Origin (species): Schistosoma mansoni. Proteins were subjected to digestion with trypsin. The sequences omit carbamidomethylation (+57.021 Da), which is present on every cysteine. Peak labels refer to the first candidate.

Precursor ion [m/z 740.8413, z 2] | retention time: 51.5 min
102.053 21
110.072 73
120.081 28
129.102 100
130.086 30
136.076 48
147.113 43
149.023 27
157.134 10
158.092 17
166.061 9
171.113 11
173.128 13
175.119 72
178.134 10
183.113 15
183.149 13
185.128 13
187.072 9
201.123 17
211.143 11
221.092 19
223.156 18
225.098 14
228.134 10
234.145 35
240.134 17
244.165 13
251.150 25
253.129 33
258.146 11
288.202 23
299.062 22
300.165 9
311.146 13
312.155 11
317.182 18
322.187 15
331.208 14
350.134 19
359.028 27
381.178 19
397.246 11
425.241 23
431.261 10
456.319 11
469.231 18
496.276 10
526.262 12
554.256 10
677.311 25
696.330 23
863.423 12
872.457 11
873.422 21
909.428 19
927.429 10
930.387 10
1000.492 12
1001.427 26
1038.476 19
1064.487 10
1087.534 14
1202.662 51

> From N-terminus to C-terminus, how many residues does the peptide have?
Its length is 13 residues.

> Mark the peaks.
147.113 = y1, 234.145 = y2, 381.178 = y3, 927.429 = y8, 1064.487 = y9, 201.123 = b2, 554.256 = b5, 930.387 = b8, 1001.427 = b9, 129.102 = y1-H2O, 130.086 = y1-NH3, 317.182 = y3-CH4SO, 863.423 = y8-CH4SO, 909.428 = y8-H2O, 183.113 = b2-H2O, 312.155 = b3-H2O, 173.128 = a2, 526.262 = a5, 110.072 = imm H, 120.081 = imm F

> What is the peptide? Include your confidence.
LSESHNFDAVM[Oxidation]SK, confident, 99%